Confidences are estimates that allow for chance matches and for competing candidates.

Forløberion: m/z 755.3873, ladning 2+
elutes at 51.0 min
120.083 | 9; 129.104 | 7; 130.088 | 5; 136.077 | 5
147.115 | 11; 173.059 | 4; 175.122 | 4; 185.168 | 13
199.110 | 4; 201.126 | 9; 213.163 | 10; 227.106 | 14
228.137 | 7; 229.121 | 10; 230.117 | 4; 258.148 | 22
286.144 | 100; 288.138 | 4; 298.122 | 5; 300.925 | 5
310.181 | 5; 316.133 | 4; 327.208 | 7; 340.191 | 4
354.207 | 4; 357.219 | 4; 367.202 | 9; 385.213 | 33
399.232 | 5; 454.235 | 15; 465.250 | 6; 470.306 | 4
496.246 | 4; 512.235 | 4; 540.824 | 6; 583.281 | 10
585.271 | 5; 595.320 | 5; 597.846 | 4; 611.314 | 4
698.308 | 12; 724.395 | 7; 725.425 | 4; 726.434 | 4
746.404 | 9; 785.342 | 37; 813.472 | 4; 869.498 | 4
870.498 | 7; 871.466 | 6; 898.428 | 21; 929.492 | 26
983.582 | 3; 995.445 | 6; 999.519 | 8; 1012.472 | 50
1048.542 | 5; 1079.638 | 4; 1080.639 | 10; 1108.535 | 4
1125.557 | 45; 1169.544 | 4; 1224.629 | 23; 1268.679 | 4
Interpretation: DGIVLNLSDESGYK
Confidence: 0.99
Not ruled out: none close
Modified residues: none
Matched intensity: 69%
Source protein: Probable septum site-determining protein MinC (minC, A0A291KD65)
Organism: Brochothrix thermosphacta
Observed mass: 1508.760 Da
Peak assignments:
* 129.104 = y1-H2O
* 130.088 = y1-NH3
* 136.077 = immonium Y
* 147.115 = y1
* 173.059 = b2
* 185.168 = int IV-CO
* 201.126 = int LS
* 213.163 = int IV
* 228.137 = int LN
* 258.148 = a3
* 286.144 = b3
* 310.181 = y2
* 327.208 = int VLN
* 357.219 = a4
* 367.202 = y3
* 385.213 = b4
* 454.235 = y4
* 583.281 = y5
* 595.320 = b6-NH3
* 698.308 = y6
* 725.425 = b7
* 785.342 = y7
* 898.428 = y8
* 995.445 = y9-NH3
* 1012.472 = y9
* 1108.535 = y10-NH3
* 1125.557 = y10
* 1224.629 = y11

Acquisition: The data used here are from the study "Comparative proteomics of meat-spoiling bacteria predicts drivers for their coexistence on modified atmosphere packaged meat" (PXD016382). Sample details: material: bacterial cells; medium: meat simulation medium; time: exponential growth phase. The protease here was trypsin. Recorded with HCD fragmentation (instrument: Q Exactive HF-X).